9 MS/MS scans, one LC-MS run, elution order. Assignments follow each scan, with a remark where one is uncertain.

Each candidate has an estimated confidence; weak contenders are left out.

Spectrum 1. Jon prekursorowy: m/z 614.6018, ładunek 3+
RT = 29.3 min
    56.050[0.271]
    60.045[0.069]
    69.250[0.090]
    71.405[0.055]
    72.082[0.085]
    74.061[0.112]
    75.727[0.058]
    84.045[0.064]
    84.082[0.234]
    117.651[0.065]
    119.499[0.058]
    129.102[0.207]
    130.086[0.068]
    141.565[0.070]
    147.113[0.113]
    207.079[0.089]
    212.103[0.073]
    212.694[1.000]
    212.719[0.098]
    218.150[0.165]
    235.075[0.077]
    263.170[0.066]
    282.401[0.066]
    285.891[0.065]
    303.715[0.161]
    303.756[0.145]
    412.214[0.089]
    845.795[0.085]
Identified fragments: 147.113 y1, 74.061 y1 2+, 218.150 y2, 235.075 b2, 129.102 y1-H2O, 130.086 y1-NH3, 207.079 a2, 60.045 immonium S, 72.082 immonium V, 84.045 immonium E-H2O, 84.082 immonium K-NH3
Top hit: M(ox)SAAM(ox)QVNEKEDEEAK (0.60)

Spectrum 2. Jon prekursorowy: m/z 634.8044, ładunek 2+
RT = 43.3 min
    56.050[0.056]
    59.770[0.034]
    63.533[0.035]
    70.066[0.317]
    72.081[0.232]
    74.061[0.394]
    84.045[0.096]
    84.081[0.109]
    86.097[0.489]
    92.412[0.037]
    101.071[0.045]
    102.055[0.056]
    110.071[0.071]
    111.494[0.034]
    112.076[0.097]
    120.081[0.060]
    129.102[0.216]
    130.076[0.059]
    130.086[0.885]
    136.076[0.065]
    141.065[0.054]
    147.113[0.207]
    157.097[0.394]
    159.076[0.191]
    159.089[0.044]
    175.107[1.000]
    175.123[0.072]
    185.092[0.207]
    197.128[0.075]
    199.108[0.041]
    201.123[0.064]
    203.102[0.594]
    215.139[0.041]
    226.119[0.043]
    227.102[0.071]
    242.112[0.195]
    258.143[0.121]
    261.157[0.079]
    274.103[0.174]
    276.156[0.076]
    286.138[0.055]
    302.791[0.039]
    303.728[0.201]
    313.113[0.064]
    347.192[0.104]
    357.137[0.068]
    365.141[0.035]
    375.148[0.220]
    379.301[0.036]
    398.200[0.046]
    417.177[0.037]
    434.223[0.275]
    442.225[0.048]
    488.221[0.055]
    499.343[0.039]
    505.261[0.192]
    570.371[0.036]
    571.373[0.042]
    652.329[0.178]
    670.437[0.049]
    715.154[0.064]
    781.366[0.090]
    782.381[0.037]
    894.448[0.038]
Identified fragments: 147.113 y1, 276.156 y2, 347.192 y3, 434.223 y4, 505.261 y5, 652.329 y6, 781.366 y7, 894.448 y8, 203.102 b2, 375.148 b4, 129.102 y1-H2O, 130.086 y1-NH3, 258.143 y2-H2O, 185.092 b2-H2O, 242.112 b3-H2O, 357.137 b4-H2O, 74.061 a1, 175.107 a2, 141.065 int(TG-H2O), 159.076 int(TG), 274.103 int(TGD), 286.138 int(GDI), 84.045 immonium E-H2O, 84.081 immonium K-NH3, 86.097 immonium L/I, 102.055 immonium E, 120.081 immonium F
Top hit: TTGDIEFASAEK (0.99)
PTMs: none | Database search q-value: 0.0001 | Order not shown by the fragments: G3-D4

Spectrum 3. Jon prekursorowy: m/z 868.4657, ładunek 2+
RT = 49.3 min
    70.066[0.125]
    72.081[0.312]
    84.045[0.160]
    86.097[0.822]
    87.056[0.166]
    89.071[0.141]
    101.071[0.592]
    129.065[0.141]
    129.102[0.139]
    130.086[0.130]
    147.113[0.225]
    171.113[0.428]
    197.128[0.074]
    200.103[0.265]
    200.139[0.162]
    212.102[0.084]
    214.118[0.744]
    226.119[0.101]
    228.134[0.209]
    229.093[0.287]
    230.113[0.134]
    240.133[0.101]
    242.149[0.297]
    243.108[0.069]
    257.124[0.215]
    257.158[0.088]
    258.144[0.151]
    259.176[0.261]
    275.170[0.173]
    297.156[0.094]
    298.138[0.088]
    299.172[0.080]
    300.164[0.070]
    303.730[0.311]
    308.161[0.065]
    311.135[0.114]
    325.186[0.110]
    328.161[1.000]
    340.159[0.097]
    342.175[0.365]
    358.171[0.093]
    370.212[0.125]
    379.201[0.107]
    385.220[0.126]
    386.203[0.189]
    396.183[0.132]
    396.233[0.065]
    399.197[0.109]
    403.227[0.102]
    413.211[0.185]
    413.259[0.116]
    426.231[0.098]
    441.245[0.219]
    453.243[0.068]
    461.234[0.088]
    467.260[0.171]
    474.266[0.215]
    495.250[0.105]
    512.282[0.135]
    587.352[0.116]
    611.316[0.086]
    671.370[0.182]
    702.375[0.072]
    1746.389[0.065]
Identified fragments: 147.113 y1, 461.234 y4, 671.370 y6, 214.118 b2, 328.161 b3, 441.245 b4, 512.282 b5, 129.102 y1-H2O, 130.086 y1-NH3, 258.144 y2-H2O, 311.135 b3-NH3, 495.250 b5-NH3, 300.164 a3, 226.119 int(APG), 242.149 int(GAI), 297.156 int(APGA), 299.172 int(NIA), 325.186 int(PIN), 342.175 int(NNI), 413.211 int(NNIA), 426.231 int(INTP), 453.243 int(PGAIN), 70.066 immonium P, 72.081 immonium V, 84.045 immonium E-H2O, 86.097 immonium L/I, 87.056 immonium N
Top hit: VNNIAPGAINTPINAEK (0.90)
PTMs: none | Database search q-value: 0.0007 | Order not shown by the fragments: V1-N2, P6-T11, P12-I13, N14-E16

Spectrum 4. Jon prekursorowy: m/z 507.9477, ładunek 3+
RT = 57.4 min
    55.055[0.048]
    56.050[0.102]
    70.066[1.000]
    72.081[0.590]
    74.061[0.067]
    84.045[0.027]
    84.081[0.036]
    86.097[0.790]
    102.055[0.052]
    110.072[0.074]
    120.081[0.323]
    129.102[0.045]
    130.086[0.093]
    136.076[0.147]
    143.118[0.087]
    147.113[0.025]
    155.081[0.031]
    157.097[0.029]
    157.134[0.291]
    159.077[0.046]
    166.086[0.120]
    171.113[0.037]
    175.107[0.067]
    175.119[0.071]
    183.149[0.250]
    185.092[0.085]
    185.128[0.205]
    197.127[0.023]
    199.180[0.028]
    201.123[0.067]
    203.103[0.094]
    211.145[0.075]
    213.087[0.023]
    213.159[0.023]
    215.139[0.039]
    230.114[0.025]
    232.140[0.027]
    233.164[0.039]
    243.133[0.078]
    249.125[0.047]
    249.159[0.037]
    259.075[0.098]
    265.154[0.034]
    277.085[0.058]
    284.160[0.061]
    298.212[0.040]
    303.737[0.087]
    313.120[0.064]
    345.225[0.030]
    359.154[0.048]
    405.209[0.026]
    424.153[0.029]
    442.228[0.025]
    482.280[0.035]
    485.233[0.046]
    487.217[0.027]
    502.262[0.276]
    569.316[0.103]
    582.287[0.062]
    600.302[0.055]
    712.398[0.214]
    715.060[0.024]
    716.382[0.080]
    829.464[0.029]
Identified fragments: 175.119 y1, 405.209 y3, 502.262 y4, 712.398 y6, 159.077 b2, 230.114 b3, 359.154 b4, 600.302 b7, 485.233 y4-NH3, 582.287 b7-H2O, 74.061 a1, 70.066 immonium P, 84.045 immonium E-H2O, 86.097 immonium L/I, 102.055 immonium E
Top hit: TGAEIAGPIPLPTER (0.99)
PTMs: none | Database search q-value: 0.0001 | Order not shown by the fragments: T1-G2, I5-G7, P8-I9, P10-L11, T13-E14
Further peaks fit a co-eluting peptide: AILFSHLGR, charge 2, m/z 507.30; its peaks: 185.128 b2, 232.140 y2, 298.212 b3, 345.225 y3, 569.316 y5, 716.382 y6, 829.464 y7

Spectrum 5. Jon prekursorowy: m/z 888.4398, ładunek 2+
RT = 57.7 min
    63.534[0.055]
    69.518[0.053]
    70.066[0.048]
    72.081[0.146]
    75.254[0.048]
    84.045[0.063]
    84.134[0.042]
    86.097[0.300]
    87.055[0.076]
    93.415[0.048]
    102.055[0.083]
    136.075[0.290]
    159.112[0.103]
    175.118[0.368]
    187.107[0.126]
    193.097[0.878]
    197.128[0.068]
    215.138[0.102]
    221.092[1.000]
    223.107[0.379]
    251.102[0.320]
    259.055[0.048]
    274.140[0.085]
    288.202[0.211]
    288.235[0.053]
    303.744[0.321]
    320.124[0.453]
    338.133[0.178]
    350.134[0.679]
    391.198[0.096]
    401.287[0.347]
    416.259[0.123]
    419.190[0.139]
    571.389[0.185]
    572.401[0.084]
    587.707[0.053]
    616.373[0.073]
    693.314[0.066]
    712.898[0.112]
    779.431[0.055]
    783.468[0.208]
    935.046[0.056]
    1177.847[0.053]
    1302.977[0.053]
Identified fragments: 175.118 y1, 288.202 y2, 416.259 y3, 616.373 y5, 779.431 y6, 251.102 b2, 338.133 b3, 320.124 b3-H2O, 419.190 b4-H2O, 223.107 a2, 274.140 int(SVS), 72.081 immonium V, 84.045 immonium Q-NH3, 86.097 immonium L/I, 136.075 immonium Y
Top hit: SYSVSSDGLTYTVQLR (0.90)
PTMs: none | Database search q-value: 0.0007 | Order not shown by the fragments: S1-Y2, V4-T10, T12-V13

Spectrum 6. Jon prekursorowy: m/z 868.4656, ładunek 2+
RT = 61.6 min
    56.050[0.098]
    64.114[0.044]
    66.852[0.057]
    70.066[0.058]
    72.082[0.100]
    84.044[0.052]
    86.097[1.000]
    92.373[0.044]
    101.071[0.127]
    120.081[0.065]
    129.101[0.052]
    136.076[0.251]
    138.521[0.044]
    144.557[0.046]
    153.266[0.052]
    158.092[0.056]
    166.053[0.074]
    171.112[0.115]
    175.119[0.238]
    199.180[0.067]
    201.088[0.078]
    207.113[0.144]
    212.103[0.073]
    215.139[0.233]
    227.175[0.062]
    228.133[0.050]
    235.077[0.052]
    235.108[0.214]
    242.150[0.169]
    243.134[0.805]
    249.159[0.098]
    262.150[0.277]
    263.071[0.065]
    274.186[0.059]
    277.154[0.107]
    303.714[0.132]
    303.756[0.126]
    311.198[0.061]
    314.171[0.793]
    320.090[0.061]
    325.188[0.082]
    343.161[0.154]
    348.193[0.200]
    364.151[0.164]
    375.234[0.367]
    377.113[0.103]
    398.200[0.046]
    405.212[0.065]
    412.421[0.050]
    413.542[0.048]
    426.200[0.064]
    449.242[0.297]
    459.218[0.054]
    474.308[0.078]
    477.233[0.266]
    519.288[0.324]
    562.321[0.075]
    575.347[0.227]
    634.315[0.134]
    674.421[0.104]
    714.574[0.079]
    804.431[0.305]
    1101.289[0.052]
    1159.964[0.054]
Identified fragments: 175.119 y1, 274.186 y2, 519.288 y5, 634.315 y6, 243.134 b2, 314.171 b3, 477.233 b4, 158.092 y1-NH3, 215.139 a2, 449.242 a4, 201.088 int(EA), 207.113 int(AY-CO), 235.108 int(AY), 242.150 int(LQ), 249.159 int(YL-CO), 277.154 int(YL), 348.193 int(AYL), 364.151 int(EAY), 405.212 int(YLQ), 72.082 immonium V, 84.044 immonium E-H2O, 86.097 immonium L/I, 101.071 immonium Q, 136.076 immonium Y
Top hit: LEAYLQTIGLDSSAVR (0.99)
PTMs: none | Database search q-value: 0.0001 | Order not shown by the fragments: L1-E2, L5-L10, S12-A14
Further peaks fit a co-eluting peptide: LGGDM(ox)SFSSYVTVISR, charge 2, m/z 867.92; its peaks: 171.112 b2, 228.133 b3, 262.150 y2, 343.161 b4, 375.234 y3, 575.347 y5, 674.421 y6

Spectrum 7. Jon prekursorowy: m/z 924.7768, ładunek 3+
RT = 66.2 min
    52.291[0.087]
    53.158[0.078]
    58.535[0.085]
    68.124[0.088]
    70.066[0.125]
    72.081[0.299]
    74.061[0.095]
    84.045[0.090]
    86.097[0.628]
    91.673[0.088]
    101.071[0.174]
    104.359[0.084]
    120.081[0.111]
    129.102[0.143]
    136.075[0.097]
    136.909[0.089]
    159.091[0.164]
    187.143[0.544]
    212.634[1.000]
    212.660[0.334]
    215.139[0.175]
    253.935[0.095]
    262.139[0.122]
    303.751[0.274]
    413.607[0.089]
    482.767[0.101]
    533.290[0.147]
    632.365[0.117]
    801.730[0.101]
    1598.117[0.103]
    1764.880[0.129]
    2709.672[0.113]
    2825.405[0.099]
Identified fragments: 74.061 y1 2+, 262.139 y2, 533.290 y5, 632.365 y6, 1764.880 y17, 215.139 b2, 129.102 y1-H2O, 187.143 a2, 72.081 immonium V, 84.045 immonium Q-NH3, 86.097 immonium L/I, 101.071 immonium Q, 136.075 immonium Y, 159.091 immonium W
Top hit: TIDSYGNLSGWNLQASSSGAMVSALDK (0.60)

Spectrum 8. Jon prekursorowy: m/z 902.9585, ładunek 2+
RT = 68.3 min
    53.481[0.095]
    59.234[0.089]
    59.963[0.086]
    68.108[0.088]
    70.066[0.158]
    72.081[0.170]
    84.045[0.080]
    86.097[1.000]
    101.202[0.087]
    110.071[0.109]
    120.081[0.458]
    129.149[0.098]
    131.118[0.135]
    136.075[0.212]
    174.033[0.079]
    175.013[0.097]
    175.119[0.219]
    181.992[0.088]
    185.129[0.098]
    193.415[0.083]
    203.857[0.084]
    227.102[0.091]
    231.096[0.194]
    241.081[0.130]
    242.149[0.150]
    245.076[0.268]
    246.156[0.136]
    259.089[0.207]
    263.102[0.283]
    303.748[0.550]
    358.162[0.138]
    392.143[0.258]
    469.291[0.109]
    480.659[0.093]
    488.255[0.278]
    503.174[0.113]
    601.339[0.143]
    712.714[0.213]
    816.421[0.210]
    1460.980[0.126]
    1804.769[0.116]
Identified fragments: 175.119 y1, 246.156 y2, 488.255 y4, 601.339 y5, 816.421 y7, 259.089 b2, 241.081 b2-H2O, 503.174 b4-H2O, 231.096 a2, 242.149 int(QI), 245.076 int(DE), 263.102 int(FD), 358.162 int(DEL), 392.143 int(EFD), 84.045 immonium E-H2O, 86.097 immonium L/I, 120.081 immonium F
Top hit: EEFDELLLSQINQAR (0.90)
PTMs: none | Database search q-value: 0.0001 | Order not shown by the fragments: F3-L8, S9-Q10, N12-Q13

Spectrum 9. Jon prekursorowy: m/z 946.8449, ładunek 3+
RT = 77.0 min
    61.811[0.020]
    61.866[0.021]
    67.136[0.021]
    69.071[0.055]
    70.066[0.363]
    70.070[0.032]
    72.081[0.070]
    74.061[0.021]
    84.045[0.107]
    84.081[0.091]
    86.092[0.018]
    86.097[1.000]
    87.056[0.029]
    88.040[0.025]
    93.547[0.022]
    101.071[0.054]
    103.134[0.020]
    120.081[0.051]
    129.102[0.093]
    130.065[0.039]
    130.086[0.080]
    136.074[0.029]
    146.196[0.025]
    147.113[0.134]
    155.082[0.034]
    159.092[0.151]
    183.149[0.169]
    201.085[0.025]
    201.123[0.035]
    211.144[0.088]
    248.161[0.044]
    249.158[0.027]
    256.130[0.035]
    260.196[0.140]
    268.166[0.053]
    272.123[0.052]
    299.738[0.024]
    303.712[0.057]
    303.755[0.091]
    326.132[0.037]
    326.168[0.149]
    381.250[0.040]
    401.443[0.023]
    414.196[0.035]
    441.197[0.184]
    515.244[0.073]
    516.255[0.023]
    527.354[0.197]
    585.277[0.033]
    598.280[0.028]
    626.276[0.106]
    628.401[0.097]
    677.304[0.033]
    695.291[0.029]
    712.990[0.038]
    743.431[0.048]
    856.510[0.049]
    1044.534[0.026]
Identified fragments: 147.113 y1, 74.061 y1 2+, 260.196 y2, 527.354 y5, 628.401 y6, 743.431 y7, 856.510 y8, 1044.534 b10, 129.102 y1-H2O, 130.086 y1-NH3, 155.082 int(PG), 183.149 int(IP-CO), 201.123 int(SL), 211.144 int(IP), 256.130 int(PGT), 268.166 int(PGI), 326.168 int(PLD), 381.250 int(PGII), 441.197 int(PLDD), 626.276 int(PLDDGQ), 70.066 immonium P, 84.045 immonium Q-NH3, 84.081 immonium K-NH3, 86.097 immonium L/I, 88.040 immonium D, 101.071 immonium Q, 120.081 immonium F
Top hit: FPGTTLDQIAIPLDDGQSLIDTPGIIK (0.90)
PTMs: none | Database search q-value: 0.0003 | Order not shown by the fragments: F1-A10, I11-L19, P23-I25

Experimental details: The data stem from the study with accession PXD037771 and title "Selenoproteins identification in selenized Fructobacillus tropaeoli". Taxonomy: Fructobacillus tropaeoli. Cell-free extract separated by SEC (Superdex 200) with ICP-MS detection of Se; main peak collected, reduced (DTT), alkylated (iodoacetamide), trypsin digested on filter; nanoLC C18 90 min gradient, Q Exactive HF MS/MS. The enzyme used for digestion was trypsin. Spectra were recorded on Q Exactive HF using HCD fragmentation.